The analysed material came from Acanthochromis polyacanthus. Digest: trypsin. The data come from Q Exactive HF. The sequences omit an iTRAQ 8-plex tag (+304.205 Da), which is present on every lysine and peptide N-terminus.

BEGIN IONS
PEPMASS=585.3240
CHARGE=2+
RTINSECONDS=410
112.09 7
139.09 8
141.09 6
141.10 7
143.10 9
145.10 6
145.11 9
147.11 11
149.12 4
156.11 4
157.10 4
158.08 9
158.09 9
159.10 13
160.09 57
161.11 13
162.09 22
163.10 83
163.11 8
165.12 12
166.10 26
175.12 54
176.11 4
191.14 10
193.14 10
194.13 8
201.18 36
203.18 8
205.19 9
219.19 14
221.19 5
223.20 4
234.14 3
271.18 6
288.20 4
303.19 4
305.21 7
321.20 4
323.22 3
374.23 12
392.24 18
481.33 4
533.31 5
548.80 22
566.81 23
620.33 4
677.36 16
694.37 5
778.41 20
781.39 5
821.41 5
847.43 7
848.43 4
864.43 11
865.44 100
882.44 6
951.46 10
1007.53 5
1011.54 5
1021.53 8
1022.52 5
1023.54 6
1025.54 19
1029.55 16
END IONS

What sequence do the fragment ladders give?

The precursor appears at m/z 585.3240 with charge 2+; its neutral mass is 1168.633 Da.

y series, read from the C-terminus, starting from water plus a proton (19.018):
y1 175.12: +156.10 = R
y2 288.20: +113.08 = L/I
y ion 533.31: +245.11 = a stretch that the mass alone does not identify
y ion 620.33: +87.02 = S
y ion 677.36: +57.03 = G
y ion 778.41: +101.05 = T
What is left from the last y ion to MH+: 391.23 = S with the terminal +304.21

The b ladder begins at 1.007 (a proton) and is read from the N-terminus:
b1 392.24: +391.23 = S with the terminal +304.21
b ion 694.37: +302.13 = a stretch that the mass alone does not identify
b ion 781.39: +87.02 = S
b ion 882.44: +101.05 = T
Spacing between the final b ion and MH+ minus water: 269.19 = a gap consistent with L/I + R

Between the cleavages of b 694.37 and y 533.31, by the precursor mass: 57.03 = G

So the match is STGSGSTLR, and its mass works out to 1168.635 Da. The mass differences alone cannot distinguish L from I.

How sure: high
Matched peaks:
112.09  imm(R-NH3)
158.09  y(1)-NH3
175.12  y(1)
271.18  y(2)-NH3
288.20  y(2)
305.21  cleaved tag
392.24  b(1)
533.31  y(5)
620.33  y(6)
677.36  y(7)
694.37  b(5)
778.41  y(8)
781.39  b(6)
864.43  b(7)-H2O
882.44  b(7)